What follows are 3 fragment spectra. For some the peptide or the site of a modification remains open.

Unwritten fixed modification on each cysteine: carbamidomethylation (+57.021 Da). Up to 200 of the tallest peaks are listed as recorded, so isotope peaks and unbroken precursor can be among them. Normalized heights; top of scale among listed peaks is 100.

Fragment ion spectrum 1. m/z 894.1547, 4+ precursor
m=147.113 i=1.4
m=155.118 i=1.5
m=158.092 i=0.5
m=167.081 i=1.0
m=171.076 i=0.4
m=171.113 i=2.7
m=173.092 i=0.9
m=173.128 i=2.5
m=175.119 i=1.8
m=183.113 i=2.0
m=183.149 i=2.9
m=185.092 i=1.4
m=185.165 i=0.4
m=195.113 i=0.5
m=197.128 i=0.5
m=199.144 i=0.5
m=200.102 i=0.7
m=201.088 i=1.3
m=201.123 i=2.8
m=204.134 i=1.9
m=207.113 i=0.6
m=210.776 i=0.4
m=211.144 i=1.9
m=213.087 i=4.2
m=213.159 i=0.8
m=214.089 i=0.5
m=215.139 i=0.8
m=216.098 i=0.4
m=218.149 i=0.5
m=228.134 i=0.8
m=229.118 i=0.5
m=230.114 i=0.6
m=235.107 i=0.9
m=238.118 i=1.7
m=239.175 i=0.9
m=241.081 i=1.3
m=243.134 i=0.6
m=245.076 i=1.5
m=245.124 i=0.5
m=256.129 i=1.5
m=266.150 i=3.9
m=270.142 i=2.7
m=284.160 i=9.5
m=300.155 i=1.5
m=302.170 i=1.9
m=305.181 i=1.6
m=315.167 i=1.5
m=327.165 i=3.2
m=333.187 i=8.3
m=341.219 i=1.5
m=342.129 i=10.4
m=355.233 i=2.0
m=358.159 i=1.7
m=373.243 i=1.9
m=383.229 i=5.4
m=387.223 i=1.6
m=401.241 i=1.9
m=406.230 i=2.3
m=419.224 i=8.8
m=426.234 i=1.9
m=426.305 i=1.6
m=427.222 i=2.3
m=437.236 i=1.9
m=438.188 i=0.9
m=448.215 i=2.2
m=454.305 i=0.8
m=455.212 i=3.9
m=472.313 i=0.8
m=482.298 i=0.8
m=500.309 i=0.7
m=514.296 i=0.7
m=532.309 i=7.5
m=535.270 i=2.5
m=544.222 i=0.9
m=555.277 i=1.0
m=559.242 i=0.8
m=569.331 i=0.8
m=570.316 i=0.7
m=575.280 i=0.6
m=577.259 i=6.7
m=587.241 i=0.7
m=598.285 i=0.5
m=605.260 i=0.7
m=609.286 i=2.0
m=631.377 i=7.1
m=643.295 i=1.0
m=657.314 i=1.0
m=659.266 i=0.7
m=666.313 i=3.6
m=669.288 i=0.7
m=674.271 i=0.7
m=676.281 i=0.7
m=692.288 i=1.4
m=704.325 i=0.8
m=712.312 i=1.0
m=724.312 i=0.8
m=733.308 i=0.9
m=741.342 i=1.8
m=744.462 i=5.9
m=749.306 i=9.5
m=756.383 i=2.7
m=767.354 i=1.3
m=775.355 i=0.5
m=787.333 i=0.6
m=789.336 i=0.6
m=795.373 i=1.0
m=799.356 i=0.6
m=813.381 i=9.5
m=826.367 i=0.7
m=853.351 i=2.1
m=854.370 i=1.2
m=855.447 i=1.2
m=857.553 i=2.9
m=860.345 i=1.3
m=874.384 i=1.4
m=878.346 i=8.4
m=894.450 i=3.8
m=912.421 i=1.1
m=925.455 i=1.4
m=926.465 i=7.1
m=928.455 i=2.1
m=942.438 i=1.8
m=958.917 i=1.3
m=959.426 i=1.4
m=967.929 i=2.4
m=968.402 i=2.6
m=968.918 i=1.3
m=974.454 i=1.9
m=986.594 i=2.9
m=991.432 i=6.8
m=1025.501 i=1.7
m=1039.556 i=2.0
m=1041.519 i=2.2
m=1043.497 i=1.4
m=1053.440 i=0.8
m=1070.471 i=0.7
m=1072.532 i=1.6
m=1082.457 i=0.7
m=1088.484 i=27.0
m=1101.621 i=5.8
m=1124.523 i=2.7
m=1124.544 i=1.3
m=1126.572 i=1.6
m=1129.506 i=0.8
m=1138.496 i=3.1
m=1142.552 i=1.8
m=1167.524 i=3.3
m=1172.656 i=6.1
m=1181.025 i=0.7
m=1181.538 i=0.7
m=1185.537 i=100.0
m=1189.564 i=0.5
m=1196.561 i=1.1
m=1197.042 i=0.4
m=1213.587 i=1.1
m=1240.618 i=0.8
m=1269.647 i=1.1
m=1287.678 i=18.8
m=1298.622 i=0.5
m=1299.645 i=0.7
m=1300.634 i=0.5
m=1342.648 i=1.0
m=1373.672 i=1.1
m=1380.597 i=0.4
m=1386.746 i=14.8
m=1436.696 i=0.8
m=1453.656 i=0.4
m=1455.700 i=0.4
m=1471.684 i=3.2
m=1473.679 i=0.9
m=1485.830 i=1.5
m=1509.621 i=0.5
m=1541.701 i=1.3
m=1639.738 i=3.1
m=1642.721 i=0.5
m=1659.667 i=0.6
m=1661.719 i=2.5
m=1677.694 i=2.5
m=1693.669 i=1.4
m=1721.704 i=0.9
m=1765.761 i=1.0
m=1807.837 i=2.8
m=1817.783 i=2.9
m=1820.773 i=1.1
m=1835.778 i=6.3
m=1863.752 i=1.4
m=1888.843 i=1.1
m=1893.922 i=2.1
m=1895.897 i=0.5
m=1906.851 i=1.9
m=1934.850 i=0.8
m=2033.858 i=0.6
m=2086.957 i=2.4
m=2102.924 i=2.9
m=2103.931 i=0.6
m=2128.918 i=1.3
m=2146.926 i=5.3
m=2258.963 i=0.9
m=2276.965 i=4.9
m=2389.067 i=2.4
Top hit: no reliable match

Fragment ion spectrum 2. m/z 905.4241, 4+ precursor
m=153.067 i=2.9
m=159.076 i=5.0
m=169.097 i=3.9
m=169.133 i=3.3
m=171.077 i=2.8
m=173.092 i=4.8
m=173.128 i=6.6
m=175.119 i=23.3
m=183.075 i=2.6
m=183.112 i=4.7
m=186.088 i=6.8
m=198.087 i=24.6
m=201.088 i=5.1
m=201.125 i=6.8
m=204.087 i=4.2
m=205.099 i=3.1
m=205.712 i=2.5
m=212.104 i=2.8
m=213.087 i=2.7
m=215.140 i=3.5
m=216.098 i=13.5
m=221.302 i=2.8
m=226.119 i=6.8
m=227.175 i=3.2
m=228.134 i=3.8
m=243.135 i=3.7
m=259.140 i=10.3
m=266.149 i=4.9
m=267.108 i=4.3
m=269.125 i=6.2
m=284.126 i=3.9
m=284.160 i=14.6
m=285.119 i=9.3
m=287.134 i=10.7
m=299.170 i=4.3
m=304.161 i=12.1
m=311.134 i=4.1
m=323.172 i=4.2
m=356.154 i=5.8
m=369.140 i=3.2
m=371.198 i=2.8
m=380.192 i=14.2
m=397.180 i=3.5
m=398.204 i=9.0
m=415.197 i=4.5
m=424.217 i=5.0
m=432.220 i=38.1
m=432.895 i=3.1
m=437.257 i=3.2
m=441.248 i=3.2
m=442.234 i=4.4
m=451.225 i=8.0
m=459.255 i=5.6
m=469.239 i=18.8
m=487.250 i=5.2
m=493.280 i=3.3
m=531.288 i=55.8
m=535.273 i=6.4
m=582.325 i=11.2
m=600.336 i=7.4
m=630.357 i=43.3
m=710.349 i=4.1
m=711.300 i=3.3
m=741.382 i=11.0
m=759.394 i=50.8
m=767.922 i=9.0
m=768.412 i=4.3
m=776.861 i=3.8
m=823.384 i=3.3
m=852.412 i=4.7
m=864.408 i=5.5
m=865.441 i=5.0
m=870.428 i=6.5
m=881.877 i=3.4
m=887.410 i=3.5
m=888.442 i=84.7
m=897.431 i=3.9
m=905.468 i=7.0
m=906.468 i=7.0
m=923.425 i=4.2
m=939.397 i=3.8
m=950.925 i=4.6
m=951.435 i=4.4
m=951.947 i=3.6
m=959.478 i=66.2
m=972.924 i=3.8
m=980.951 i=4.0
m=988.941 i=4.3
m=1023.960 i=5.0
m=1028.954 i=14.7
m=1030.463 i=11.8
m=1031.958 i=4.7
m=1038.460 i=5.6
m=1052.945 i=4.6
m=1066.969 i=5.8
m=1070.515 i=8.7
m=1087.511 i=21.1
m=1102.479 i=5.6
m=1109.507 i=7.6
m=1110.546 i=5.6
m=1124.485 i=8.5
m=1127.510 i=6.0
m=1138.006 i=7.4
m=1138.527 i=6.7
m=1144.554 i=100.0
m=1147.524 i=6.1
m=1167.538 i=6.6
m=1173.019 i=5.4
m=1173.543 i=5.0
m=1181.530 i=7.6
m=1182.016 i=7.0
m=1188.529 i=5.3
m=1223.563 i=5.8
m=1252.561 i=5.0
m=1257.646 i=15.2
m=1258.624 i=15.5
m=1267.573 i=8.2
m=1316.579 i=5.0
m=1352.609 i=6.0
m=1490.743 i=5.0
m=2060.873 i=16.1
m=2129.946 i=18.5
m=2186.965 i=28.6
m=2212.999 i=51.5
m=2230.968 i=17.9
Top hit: ASGASILSTLANLEGEETFEATMLGQAEEVVQER with a calcium ion in place of two protons (+37.947 Da); the site is not settled
Reliability: 90%
Assignments:
159.076: b2
173.092: int AT
173.128: int SI-CO
175.119: y1
183.075: int EA-H2O
183.112: int SI-H2O
186.088: int AN
198.087: b3-H2O
201.088: int EA
201.125: int SI
215.140: int TL
216.098: b3
227.175: int IL
228.134: int NL
243.135: int LE
259.140: a4
266.149: y4++
269.125: b4-H2O
287.134: b4
299.170: int LAN
304.161: y2
356.154: b5-H2O
371.198: y6-H2O++
415.197: y3-NH3
432.220: y3
459.255: a6
469.239: b6-H2O
487.250: b6
531.288: y4
535.273: y9-H2O++
582.325: b7-H2O
600.336: b7
630.357: y5
741.382: y6-H2O
759.394: y6
870.428: y7-H2O
888.442: y7
959.478: y8
1070.515: y9-NH3
1144.554: y10
1257.646: y11
2129.946: b21
2212.999: b22-H2O

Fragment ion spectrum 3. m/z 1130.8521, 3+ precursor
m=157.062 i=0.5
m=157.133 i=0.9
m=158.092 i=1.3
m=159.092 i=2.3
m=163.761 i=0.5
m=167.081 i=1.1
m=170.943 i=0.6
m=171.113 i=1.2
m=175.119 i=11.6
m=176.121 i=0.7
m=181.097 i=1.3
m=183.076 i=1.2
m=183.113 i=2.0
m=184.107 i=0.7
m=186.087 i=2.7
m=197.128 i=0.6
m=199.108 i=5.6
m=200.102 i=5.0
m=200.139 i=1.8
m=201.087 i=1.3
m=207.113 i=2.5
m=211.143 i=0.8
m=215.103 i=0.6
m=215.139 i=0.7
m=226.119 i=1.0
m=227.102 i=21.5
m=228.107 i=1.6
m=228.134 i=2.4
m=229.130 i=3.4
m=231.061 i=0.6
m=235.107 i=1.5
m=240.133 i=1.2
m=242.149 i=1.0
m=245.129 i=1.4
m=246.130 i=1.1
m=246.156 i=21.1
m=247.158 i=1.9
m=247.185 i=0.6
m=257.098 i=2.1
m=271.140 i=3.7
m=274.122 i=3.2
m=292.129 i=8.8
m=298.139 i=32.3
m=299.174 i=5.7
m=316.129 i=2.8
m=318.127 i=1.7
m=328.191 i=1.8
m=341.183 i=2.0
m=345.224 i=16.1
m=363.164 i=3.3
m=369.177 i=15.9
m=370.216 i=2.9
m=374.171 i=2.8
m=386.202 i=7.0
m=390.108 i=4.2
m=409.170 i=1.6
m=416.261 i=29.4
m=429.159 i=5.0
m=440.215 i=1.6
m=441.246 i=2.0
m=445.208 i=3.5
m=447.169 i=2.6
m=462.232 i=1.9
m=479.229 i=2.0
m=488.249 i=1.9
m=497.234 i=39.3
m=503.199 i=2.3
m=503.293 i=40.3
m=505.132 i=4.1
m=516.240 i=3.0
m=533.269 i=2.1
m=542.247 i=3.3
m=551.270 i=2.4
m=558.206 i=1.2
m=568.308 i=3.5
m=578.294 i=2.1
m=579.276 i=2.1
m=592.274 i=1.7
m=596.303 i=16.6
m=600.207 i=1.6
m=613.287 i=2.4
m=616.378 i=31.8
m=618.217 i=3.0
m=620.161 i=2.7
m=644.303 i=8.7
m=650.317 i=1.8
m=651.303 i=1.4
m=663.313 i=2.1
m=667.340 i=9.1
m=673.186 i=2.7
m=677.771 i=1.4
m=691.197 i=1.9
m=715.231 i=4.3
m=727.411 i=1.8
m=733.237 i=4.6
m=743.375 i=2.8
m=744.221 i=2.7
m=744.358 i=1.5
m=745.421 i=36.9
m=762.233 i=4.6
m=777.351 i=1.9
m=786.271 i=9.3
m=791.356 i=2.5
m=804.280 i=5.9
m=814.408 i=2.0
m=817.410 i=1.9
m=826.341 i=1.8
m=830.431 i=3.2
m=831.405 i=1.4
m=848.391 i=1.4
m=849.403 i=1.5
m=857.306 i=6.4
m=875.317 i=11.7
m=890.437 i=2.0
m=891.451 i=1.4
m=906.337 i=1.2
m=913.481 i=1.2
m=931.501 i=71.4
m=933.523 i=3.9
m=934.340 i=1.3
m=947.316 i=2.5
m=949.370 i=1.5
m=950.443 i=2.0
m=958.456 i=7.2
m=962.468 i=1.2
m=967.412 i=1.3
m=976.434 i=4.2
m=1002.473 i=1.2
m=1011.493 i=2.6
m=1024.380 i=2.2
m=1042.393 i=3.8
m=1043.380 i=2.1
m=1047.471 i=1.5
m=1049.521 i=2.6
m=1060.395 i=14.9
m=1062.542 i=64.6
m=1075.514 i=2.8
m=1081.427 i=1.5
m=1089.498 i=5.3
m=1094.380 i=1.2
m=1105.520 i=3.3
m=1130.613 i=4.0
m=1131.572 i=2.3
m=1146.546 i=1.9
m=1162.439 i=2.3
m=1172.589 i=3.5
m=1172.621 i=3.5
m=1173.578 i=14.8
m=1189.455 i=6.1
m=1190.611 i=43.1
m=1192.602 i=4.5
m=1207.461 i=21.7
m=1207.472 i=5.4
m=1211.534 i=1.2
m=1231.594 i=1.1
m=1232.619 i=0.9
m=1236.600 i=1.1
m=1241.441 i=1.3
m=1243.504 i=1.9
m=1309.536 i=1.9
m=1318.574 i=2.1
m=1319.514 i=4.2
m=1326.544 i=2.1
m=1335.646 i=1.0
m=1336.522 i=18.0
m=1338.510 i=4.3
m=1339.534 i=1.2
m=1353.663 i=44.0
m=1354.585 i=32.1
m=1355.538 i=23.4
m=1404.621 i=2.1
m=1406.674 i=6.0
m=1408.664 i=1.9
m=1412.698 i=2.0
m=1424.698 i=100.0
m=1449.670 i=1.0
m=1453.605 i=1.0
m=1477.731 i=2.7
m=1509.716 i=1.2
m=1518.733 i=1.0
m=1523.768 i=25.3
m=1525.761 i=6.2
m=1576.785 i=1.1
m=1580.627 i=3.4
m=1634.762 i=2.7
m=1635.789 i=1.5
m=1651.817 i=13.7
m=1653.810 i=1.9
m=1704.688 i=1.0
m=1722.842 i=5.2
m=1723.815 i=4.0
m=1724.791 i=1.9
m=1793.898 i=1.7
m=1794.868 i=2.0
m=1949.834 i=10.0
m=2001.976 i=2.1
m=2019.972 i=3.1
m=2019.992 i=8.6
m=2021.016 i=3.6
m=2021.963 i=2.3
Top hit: LCGGDDDAAGQFFP(ox)EAAQVAYQMWELSAVAR via the M+1 peak
Reliability: 99%
Assignments:
158.092: y1-NH3
159.092: W immonium
171.113: int VA
175.119: y1
176.121: y1 13C
183.076: int EA-H2O
186.087: int GQ
200.102: int AQ
200.139: int QV-CO
201.087: int EA
207.113: int AY-CO
228.134: int QV
229.130: y2-NH3
231.061: int DD
235.107: int AY
242.149: int AVA
246.156: y2
247.158: y2 13C
271.140: int AAQ
274.122: b2
292.129: int YQ
316.129: int WE
318.127: int MW
345.224: y3
363.164: int AYQ
390.108: int CGGD
416.261: y4
429.159: int MWE-H2O
447.169: int MWE
462.232: int QVAY
503.199: b5
503.293: y5
600.207: b6-H2O
616.378: y6
618.217: b6
715.231: b7-H2O
727.411: y7-H2O
733.237: b7
745.421: y7
786.271: b8-H2O
804.280: b8
817.410: y14-H2O++
857.306: b9-H2O
875.317: b9
913.481: y8-H2O
931.501: y8
1042.393: b11-H2O
1043.380: b11-NH3
1060.395: b11
1062.542: y9
1172.589: y10-H2O
1173.578: y10-NH3
1189.455: b12-H2O
1190.611: y10
1207.472: b12
1335.646: y11-H2O
1336.522: b13-H2O
1353.663: y11
1406.674: y12-H2O
1424.698: y12
1523.768: y13
1651.817: y14
1722.842: y15
1793.898: y16

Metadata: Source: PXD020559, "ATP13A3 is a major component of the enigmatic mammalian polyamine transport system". The sample was obtained from Cricetulus griseus. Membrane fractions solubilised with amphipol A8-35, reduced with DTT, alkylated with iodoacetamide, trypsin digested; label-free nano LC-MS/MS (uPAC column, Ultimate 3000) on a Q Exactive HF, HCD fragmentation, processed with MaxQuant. Proteolytic enzyme: trypsin. Measurements were performed with Q Exactive HF as the instrument. These are deconvoluted peaks, so an ion of higher charge, the precursor included, can appear at its 1+ m/z.